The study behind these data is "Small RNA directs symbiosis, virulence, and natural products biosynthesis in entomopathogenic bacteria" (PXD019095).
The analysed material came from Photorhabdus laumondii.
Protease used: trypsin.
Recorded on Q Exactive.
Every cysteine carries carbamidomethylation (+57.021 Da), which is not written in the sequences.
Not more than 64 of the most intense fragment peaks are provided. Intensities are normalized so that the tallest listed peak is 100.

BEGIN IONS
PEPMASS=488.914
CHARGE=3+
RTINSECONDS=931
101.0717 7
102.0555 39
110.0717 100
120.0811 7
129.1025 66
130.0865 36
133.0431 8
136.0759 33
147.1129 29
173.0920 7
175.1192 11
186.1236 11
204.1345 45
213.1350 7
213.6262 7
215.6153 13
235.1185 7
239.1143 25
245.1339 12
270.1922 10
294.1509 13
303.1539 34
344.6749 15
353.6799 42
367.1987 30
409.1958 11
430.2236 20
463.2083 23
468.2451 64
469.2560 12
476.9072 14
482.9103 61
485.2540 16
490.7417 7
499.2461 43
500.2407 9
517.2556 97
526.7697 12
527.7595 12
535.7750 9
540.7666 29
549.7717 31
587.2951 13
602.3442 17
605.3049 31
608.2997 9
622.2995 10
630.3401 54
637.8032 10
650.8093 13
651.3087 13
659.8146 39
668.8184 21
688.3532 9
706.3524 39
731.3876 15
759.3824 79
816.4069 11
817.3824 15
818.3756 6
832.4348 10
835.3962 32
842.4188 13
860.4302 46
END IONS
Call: RICSLETHTYGK (99%)
PTMs: only the fixed ones
Chemical formula: C62H101N19O20S
Matched intensity: 86%
Bonds covered: 10 of 11
Source protein: PAS domain-containing protein (GPY51_04675, A0A6L9JGI8)
Protein's organism: Photorhabdus laumondii
Peak labels:
  102.0555 E immonium
  110.0717 H immonium
  129.1025 y1-H2O
  130.0865 y1-NH3
  133.0431 C(cam) immonium
  136.0759 Y immonium
  147.1129 y1
  186.1236 y2-H2O
  204.1345 y2
  215.6153 b3++
  239.1143 int. TH
  270.1922 b2
  294.1509 y5-H2O++
  303.1539 y5++
  344.6749 y6-H2O++
  353.6799 y6++
  367.1987 y3
  409.1958 y7-H2O++
  430.2236 b3
  468.2451 y4
  469.2560 y4 13C
  482.9103 parent-H2O+++
  499.2461 b8++
  517.2556 b4
  540.7666 b9-H2O++
  549.7717 b9++
  587.2951 y5-H2O
  602.3442 a5
  605.3049 y5
  622.2995 b10-H2O++
  630.3401 b5
  650.8093 b11-H2O++
  651.3087 b11-H2O++ 13C
  659.8146 b11++
  706.3524 y6
  731.3876 a6
  759.3824 b6
  817.3824 y7-H2O
  818.3756 y7-NH3
  832.4348 a7
  835.3962 y7
  842.4188 b7-H2O
  860.4302 b7